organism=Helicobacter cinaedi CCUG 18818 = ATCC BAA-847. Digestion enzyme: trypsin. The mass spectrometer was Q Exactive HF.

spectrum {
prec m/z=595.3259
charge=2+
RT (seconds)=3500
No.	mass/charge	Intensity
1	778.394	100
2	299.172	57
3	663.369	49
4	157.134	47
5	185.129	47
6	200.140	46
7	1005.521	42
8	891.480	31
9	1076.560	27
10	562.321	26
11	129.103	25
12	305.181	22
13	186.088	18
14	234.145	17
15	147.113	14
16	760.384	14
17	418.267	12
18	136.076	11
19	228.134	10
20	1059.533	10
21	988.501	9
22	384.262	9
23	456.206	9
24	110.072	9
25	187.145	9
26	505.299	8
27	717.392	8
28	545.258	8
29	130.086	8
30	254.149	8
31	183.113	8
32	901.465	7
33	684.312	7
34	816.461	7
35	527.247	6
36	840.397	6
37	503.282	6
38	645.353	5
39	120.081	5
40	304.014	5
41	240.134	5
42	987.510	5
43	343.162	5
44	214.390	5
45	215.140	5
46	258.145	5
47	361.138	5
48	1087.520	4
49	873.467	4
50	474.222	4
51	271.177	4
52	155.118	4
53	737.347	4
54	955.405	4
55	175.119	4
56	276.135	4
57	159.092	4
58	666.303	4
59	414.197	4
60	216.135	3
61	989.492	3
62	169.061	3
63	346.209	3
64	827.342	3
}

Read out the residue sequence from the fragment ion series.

A neutral mass of 1188.637 Da follows from the precursor at m/z 595.3259 with charge 2+.

From a start of water plus a proton (19.018), the y ions read from the C-terminal end:
y1 147.113: +128.095 = K
y2 234.145: +87.032 = S
y3 305.181: +71.036 = A
y4 418.267: +113.086 = L/I
y5 505.299: +87.032 = S
y6 562.321: +57.022 = G
y7 663.369: +101.048 = T
y8 778.394: +115.025 = D
y9 891.480: +113.086 = L/I
y10 1005.521: +114.041 = N
y11 1076.560: +71.039 = A
End of the y ladder to MH+: 113.08 = L/I

From the N-terminus, the b series, with one proton (1.007) as its origin:
b2 185.129: +184.122 = maybe A + L/I; order not shown
b3 299.172: +114.043 = N

Peptide matched to the spectrum: IANIDTGSLASK, computed mass 1188.635 Da. Note that the steps do not separate L from I.

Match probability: 0.99
Annotation: 129.103 = y1-H2O, 130.086 = y1-NH3, 147.113 = y1, 157.134 = a2, 185.129 = b2, 186.088 = AN internal, 200.140 = NI-CO internal, 216.135 = y2-H2O, 228.134 = NI internal, 234.145 = y2, 240.134 = GSL-H2O internal, 258.145 = GSL internal, 271.177 = a3, 299.172 = b3, 305.181 = y3, 343.162 = NID internal, 361.138 = DTGS internal, 414.197 = ANID internal, 418.267 = y4, 505.299 = y5, 562.321 = y6, 645.353 = y7-H2O, 663.369 = y7, 760.384 = y8-H2O, 778.394 = y8, 873.467 = y9-H2O, 891.480 = y9, 987.510 = y10-H2O, 988.501 = y10-NH3, 1005.521 = y10, 1059.533 = y11-NH3, 1076.560 = y11